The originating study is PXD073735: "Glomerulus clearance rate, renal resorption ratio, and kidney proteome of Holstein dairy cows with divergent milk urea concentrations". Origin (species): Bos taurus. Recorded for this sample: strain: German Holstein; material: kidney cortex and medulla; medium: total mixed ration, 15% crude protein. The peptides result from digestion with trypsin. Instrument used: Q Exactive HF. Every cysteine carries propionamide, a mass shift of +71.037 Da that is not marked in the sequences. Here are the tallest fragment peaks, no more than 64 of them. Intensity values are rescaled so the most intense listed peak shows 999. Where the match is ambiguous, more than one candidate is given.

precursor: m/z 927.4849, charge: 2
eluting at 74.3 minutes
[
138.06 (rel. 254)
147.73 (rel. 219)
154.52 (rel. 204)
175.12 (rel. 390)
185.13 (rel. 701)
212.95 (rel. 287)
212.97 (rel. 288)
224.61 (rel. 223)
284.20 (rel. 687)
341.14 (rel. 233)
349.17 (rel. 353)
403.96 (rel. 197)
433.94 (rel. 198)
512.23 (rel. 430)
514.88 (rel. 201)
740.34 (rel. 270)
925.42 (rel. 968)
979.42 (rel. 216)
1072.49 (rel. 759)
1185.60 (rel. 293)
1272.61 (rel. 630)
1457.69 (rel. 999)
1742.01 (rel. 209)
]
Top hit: IAVIGQSLFGQEVYCR
Estimated probability: 0.99
Mass error: +2.5 ppm
Explained intensity: 67%
Bond coverage: 10 of 15
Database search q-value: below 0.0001
Organism: Bos taurus
Order taken from the database: I1-A2, G5-Q6, S7-L8, G10-Q11, E12-V13
Fragment assignments: 175.12 [y1]; 185.13 [b2]; 284.20 [b3]; 349.17 [y2]; 512.23 [y3]; 740.34 [y5]; 925.42 [y7]; 1072.49 [y8]; 1272.61 [y10]; 1457.69 [y12]